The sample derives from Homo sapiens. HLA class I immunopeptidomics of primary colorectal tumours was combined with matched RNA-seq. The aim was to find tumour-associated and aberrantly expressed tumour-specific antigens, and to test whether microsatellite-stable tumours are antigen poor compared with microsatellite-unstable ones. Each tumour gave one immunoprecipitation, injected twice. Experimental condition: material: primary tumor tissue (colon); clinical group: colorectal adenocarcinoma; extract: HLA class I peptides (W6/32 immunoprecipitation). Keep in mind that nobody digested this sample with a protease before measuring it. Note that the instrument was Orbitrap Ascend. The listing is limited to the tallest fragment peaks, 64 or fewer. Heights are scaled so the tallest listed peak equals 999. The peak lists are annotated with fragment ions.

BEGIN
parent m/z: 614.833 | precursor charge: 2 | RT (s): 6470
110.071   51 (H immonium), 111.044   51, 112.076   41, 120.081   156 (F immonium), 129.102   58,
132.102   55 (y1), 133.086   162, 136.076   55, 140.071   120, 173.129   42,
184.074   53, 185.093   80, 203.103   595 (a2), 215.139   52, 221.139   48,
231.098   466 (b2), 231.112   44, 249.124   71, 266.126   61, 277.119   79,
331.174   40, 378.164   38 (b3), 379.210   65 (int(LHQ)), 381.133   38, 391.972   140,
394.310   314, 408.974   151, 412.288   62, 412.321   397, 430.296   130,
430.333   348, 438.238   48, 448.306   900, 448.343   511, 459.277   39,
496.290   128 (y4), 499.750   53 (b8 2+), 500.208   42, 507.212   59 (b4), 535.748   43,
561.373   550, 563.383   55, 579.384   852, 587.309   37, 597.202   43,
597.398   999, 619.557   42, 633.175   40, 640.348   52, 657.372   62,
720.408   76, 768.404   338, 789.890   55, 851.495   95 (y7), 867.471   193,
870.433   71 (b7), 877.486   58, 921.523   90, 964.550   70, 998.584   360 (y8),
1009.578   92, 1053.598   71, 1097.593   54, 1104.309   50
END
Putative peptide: TEFELLHQVL (99%)
Mods: none; Theoretical neutral mass: 1227.6499 Da; Intensity explained: 21%; Protein's organism: Homo sapiens; Measured neutral mass: 1227.651 Da; Residues the ladder does not order: T1-E2